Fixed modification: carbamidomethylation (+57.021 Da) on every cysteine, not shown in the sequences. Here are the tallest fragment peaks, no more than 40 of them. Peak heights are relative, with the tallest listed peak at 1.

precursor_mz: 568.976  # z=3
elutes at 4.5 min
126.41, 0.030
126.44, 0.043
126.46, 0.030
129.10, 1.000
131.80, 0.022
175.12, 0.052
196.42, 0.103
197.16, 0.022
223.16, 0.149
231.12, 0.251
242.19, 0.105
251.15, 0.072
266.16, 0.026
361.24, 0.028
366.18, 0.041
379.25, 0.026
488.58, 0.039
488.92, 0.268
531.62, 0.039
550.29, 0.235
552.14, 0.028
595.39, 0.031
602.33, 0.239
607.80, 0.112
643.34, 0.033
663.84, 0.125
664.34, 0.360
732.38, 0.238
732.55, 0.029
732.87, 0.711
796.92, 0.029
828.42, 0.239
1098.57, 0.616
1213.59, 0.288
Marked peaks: 175.12 (y1 +R) | 602.33 (y6) | 828.42 (y8 +PE) | 1098.57 (y10 +NR) | 1213.59 (y11 +D) | 663.84 (y12^2 +I) | 732.38 (y13^2 +H) | 488.58 (y13^3) | 242.19 (b2 +IK) | 379.25 (b3 +H) | 361.24 (b3-H2O) | 366.18 (HID internal)
Proposed peptide: IKHIDNRPEPTATGR
Est. probability: 99%
Modified residues: none; Elemental formula: C72H121N25O23; Calculated monoisotopic mass: 1703.9067 Da; Matched intensity: 36%; Bonds covered: 7 of 14; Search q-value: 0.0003; Protein match: Phenol 2-monooxygenase (SMACR_06784, A0A8S8ZNQ0); Protein's organism: Sordaria macrospora; Residues whose order the peaks leave open: I1-K2, N6-R7, P8-E9, P10-G14

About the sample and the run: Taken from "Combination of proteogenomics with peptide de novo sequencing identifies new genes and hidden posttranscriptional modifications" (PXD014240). Source organism: Sordaria macrospora. Recorded for this sample: strain: R19027 (wild type); genotype: wild type; genome: PRJNA391581; material: mycelium; time: 7 days; medium: BMM liquid medium; method: trypsin digestion, pH 8. The proteins were cleaved with trypsin.